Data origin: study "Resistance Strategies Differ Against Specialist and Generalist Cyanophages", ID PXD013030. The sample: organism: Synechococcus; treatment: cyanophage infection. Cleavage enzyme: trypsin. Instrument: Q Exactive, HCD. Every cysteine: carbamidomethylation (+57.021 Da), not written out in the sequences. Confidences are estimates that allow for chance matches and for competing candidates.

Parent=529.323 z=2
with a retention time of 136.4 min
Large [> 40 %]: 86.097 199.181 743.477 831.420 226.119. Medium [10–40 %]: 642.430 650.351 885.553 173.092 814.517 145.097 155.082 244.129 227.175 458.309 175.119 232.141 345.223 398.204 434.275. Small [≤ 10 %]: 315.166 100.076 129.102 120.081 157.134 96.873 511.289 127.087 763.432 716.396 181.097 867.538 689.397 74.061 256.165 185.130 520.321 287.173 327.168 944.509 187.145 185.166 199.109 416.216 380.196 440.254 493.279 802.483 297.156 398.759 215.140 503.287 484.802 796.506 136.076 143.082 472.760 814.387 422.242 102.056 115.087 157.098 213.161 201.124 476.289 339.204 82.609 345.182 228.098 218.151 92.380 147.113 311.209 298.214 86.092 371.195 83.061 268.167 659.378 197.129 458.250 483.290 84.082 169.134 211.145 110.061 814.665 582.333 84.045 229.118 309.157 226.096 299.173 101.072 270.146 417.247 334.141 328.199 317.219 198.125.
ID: GVVLNVSLTR
ID confidence: 95%
Other contenders: n/a
Formula: C46H84N14O14
Share of listed intensity explained: 16%
Order taken from the database: G1-V2, S7-T9
Peaks accounted for:
* 74.061 = imm T
* 86.097 = imm L/I
* 129.102 = a2
* 157.098 = b2
* 175.119 = y1
* 256.165 = b3
* 476.289 = y4
* 483.290 = b5
* 520.321 = parent-H2O^2+
* 689.397 = y6
* 802.483 = y7